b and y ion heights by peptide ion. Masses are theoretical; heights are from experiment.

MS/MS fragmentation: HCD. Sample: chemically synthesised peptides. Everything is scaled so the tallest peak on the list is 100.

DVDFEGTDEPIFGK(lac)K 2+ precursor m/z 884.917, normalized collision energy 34
147.113 13 y1
215.103 56 b2
330.130 100 b3
347.229 21 y2
404.250 48 y3
477.198 10 b4
551.319 67 y4
606.241 4 b5
664.403 5 y5
761.456 93 y6
890.498 23 y7
1005.525 26 y8
1106.573 20 y9
1163.594 83 y10
1292.637 33 y11
1422.606 18 b13
1439.705 8 y12
1554.732 9 y13

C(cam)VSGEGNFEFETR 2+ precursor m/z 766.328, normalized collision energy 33
175.119 28 y1
276.167 35 y2
405.209 20 y3
552.278 38 y4
681.320 45 y5
828.389 45 y6
942.432 22 y7
999.453 100 y8
1128.496 6 y9
1185.517 8 y10

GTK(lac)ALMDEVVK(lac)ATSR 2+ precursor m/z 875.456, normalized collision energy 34
159.076 3 b2
175.119 26 y1
262.151 8 y2
359.193 33 b3
363.199 10 y3
395.194 3 b7++
430.230 25 b4
434.236 29 y4
543.314 7 b5
634.352 29 y5
733.420 29 y6
832.489 25 y7
961.531 38 y8
1076.558 66 y9
1207.599 100 y10
1320.683 71 y11
1391.720 55 y12
1575.793 4 b14

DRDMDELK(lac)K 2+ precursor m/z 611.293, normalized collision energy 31
147.113 100 y1
272.135 10 b2
317.118 1 b5++
347.229 76 y2
381.640 1 b6++
387.162 15 b3
460.313 16 y3
518.203 14 b4
538.240 3 b8++
553.779 58 y8++
589.356 23 y4
633.230 57 b5
762.272 62 b6
835.423 9 y6
875.356 90 b7
950.450 7 y7
1075.472 57 b8
1106.551 1 y8